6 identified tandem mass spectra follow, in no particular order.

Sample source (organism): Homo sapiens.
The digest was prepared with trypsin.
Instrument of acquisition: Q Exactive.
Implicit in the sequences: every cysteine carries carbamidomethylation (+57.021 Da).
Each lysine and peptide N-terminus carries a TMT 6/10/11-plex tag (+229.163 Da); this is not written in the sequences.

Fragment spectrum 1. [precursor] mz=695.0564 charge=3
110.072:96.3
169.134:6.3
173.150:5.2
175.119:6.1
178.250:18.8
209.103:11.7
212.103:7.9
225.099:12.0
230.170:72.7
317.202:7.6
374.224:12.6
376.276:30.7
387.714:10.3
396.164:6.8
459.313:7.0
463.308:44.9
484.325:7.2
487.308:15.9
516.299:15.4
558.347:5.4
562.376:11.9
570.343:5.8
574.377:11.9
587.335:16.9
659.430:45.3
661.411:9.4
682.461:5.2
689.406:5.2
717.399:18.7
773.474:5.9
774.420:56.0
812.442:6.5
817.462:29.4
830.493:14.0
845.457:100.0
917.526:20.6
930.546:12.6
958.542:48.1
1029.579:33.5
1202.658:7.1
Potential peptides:
1. GSLTEGALAHSGNPVSK - 99%
Monoisotopic mass: 2082.1475 Da
Precursor error: -0.1 ppm
Identified fragments:
y_1 376.276
y_2 463.308
y_3 562.376
y_4 659.430
y_5 773.474
y_6 830.493
y_7 917.526
b_2 374.224
b_3 487.308
b_5 717.399
b_6 774.420
b_7 845.457
b_8 958.542
b_9 1029.579
b_4-H2O 570.343
a_3 459.313
a_5 689.406
a_7 817.462
a_8 930.546
int. AH 209.103
int. NP 212.103
int. HS 225.099
int. HSGN 396.164
H immonium 110.072
whole tag 230.170

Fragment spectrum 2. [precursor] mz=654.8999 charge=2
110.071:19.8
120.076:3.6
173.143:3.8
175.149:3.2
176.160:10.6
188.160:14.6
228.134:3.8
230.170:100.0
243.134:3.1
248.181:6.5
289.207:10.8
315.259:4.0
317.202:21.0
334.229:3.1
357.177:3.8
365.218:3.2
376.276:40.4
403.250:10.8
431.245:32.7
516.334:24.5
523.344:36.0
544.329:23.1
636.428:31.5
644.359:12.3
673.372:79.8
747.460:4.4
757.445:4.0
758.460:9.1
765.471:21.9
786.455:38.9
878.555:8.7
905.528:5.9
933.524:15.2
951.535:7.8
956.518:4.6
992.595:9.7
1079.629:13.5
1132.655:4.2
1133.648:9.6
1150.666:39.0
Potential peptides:
1. SNLELFK - 99%
Monoisotopic mass: 1307.7855 Da
Precursor error: -0.2 ppm
Identified fragments:
y_1 376.276
y_2 523.344
y_3 636.428
y_4 765.471
y_5 878.555
y_6 992.595
b_1 317.202
b_2 431.245
b_3 544.329
b_4 673.372
b_5 786.455
b_6 933.524
y_4-H2O 747.460
a_1 289.207
a_2 403.250
a_3 516.334
a_5 758.460
a_6 905.528
int. NL 228.134
int. LE 243.134
int. NLE 357.177
whole tag 230.170

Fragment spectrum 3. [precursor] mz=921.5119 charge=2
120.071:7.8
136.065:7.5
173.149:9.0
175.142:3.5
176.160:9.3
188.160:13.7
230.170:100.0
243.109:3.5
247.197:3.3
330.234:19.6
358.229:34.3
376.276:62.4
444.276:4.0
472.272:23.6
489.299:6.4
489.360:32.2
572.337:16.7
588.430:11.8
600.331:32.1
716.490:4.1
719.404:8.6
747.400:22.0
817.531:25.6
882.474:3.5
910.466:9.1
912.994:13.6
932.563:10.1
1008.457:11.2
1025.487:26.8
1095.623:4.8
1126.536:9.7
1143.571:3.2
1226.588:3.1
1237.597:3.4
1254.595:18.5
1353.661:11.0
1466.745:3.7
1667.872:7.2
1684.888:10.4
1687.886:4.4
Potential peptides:
1. QNQFYDTQVIK - 99%
Monoisotopic mass: 1841.0089 Da
Precursor error: +0.2 ppm
Identified fragments:
y_1 376.276
y_2 489.360
y_3 588.430
y_4 716.490
y_5 817.531
y_6 932.563
y_7 1095.623
b_1 358.229
b_2 472.272
b_3 600.331
b_4 747.400
b_5 910.466
b_6 1025.487
b_7 1126.536
b_8 1254.595
b_9 1353.661
b_10 1466.745
b_6-NH3 1008.457
a_1 330.234
a_2 444.276
a_3 572.337
a_4 719.404
a_5 882.474
p-NH3++ 912.994
int. NQ 243.109
whole tag 230.170

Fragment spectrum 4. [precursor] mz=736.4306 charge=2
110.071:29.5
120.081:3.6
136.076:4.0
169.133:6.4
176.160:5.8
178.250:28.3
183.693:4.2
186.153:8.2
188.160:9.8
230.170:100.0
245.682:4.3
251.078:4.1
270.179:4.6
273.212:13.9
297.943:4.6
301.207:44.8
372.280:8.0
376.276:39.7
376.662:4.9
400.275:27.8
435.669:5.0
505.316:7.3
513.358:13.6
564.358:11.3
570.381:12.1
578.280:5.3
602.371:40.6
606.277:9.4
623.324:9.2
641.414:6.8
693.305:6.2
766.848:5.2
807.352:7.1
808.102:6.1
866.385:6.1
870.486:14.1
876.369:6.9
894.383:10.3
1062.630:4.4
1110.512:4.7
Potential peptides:
1. AVLGANDPEK - 99%
Monoisotopic mass: 1470.8448 Da
Precursor error: +1.3 ppm
Identified fragments:
y_1 376.276
y_2 505.316
y_3 602.371
b_1 301.207
b_2 400.275
b_3 513.358
b_4 570.381
b_5 641.414
b_7 870.486
a_1 273.212
a_2 372.280
int. VLG 270.179
whole tag 230.170

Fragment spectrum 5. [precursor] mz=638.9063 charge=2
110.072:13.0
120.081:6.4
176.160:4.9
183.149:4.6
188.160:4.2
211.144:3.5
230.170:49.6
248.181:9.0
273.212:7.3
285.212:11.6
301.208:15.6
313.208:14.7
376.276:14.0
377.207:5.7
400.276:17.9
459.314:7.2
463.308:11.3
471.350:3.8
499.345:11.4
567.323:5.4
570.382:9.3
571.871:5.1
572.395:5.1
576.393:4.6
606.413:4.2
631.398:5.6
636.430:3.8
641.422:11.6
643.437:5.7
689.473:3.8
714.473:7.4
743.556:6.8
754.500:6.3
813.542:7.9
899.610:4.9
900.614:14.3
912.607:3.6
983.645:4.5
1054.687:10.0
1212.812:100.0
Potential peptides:
1. AVVAALM[Oxidation]K - 99%
Monoisotopic mass: 1275.7990 Da
Precursor error: -0.8 ppm
Identified fragments:
y_1 376.276
b_1 301.208
b_2 400.276
b_3 499.345
b_4 570.382
b_5 641.422
b_6 754.500
y_2-CH4SO 459.314
y_3-CH4SO 572.395
y_4-CH4SO 643.437
y_5-CH4SO 714.473
y_6-CH4SO 813.542
y_7-CH4SO 912.607
a_1 273.212
a_3 471.350
whole tag 230.170

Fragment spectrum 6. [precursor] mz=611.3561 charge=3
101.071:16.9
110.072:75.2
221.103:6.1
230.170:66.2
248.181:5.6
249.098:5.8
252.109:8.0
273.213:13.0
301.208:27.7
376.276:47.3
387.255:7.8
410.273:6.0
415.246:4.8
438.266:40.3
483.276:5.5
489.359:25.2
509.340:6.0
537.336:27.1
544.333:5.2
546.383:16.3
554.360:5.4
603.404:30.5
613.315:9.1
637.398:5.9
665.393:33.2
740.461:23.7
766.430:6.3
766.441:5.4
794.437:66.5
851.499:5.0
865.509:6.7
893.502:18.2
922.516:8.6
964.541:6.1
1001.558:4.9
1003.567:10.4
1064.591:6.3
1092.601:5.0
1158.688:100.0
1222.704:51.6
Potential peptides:
1. AHVQEVAQHNLK - 99%
Monoisotopic mass: 1831.0470 Da
Precursor error: -0.3 ppm
Identified fragments:
y_1 376.276
y_2 489.359
y_3 603.404
y_4 740.461
y_11++ 766.430
b_1 301.208
b_2 438.266
b_3 537.336
b_4 665.393
b_5 794.437
b_6 893.502
b_7 964.541
b_8 1092.601
y_5-NH3 851.499
a_1 273.213
a_2 410.273
a_3 509.340
a_4 637.398
a_5 766.441
a_6 865.509
int. HN 252.109
Q immonium 101.071
H immonium 110.072
whole tag 230.170